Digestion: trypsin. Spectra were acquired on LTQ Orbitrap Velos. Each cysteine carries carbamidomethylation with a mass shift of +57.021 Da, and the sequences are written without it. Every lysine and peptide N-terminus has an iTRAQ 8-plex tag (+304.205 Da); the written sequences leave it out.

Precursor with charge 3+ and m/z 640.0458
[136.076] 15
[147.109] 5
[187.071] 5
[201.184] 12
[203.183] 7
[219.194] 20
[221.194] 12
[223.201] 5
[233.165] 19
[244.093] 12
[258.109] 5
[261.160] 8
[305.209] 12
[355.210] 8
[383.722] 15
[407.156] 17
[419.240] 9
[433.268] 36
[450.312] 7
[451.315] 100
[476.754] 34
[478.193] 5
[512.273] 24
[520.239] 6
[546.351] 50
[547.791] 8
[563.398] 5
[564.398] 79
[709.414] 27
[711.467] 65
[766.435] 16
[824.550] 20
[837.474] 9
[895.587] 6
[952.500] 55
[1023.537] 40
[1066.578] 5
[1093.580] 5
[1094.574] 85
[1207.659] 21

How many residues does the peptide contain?
Number of residues: 12.

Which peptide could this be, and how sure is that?
#1 QIYGADAALFLK, 99%

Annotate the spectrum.
136.076 = immonium Y, 187.071 = int. AD, 233.165 = int. LF-CO, 244.093 = int. GAD, 258.109 = int. ADA, 261.160 = int. LF, 305.209 = cleaved tag, 407.156 = int. YGAD, 433.268 = b1, 451.315 = y1, 546.351 = b2, 564.398 = y2, 709.414 = b3, 711.467 = y3, 766.435 = b4, 824.550 = y4, 837.474 = b5, 895.587 = y5, 952.500 = b6, 1023.537 = b7, 1066.578 = a8, 1094.574 = b8, 1207.659 = b9